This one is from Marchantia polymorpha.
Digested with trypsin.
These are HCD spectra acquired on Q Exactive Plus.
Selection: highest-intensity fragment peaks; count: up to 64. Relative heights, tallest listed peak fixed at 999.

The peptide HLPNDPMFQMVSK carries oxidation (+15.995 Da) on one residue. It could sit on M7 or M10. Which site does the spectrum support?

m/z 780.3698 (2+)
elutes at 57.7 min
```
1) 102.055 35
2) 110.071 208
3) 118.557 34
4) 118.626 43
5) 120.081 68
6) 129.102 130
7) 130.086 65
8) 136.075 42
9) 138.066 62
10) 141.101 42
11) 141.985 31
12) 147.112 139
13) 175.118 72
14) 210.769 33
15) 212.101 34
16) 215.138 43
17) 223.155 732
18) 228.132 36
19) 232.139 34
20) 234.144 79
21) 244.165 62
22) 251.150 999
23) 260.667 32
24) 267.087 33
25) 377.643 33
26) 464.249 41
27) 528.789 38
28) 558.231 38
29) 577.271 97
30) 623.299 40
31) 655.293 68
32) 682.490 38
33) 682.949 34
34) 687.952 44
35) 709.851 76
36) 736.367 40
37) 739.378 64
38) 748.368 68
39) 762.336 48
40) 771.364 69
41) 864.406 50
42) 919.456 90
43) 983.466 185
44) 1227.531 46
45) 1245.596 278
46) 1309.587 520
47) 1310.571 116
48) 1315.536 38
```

It sits on M7: HLPNDPM(ox)FQMVSK. The signal assigned to y4 at 464.249 and y6 at 739.378 is compatible with M7 and not with M10.

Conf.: secure, 99%
What each peak is: 251.15 b2, 223.16 a2, 1309.59 y11, 1245.60 y11-CH4SO, 110.07 imm(H), 983.47 y8, 147.11 y1, 129.10 y1-H2O, 577.27 b5, 234.14 y2, 771.36 p-H2O²⁺, 655.29 y11²⁺, 120.08 imm(F), 748.37 p-CH4SO²⁺, 130.09 y1-NH3, 739.38 y6, 1227.53 b10, 464.25 y4, 623.30 y11-CH4SO²⁺, 212.10 internal-PN